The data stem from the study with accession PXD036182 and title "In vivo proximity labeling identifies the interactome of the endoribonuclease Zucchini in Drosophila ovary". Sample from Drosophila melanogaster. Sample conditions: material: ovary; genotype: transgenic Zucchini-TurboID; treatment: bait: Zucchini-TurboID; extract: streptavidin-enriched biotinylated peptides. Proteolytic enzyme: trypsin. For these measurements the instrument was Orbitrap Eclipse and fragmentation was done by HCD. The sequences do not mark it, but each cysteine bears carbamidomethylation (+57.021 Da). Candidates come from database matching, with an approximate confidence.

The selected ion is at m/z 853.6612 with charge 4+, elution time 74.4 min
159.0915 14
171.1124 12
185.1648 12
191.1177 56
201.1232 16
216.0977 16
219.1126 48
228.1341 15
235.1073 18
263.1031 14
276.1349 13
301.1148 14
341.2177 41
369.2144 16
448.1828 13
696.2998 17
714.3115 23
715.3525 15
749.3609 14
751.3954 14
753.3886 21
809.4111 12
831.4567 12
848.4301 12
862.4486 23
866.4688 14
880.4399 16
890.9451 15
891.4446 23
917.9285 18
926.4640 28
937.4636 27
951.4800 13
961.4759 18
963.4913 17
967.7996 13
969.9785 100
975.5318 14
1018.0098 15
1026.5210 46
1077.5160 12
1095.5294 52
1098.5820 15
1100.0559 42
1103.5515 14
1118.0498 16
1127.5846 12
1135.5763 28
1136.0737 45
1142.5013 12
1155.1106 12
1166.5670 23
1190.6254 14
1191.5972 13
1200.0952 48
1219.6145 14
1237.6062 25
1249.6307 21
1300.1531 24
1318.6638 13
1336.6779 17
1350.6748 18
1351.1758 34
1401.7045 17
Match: FAGGDYTTTVEAFISASGRAIQGATSHHLGQNF
Assignment confidence: fairly high, 90%
Modified residues: none | Molecular formula: C150H223N43O49 | Explained intensity: 51% | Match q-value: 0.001 | Measured neutral mass: 3410.616 Da | Cleavage: one end was not made by the enzyme | Stretches of unproven order: F1-A2, G4-D5, Y6-T7, S17-H27, H28-F33
Peak assignments:
int(LG) 171.1124
a2 191.1177
int(TV) 201.1232
int(ASG) 216.0977
b2 219.1126
y2-NH3 263.1031
b3 276.1349
int(AGGD) 301.1148
b5 448.1828
y6 715.3525
y17++ 890.9451
y17++ 13C 891.4446
y18++ 926.4640
y19++ 969.9785
y20-NH3++ 1018.0098
y20++ 1026.5210
y21++ 1100.0559
y22++ 1135.5763
y22++ 13C 1136.0737
b11 1142.5013
y23++ 1200.0952
y24++ 1249.6307
y25++ 1300.1531
y26++ 1350.6748
y26++ 13C 1351.1758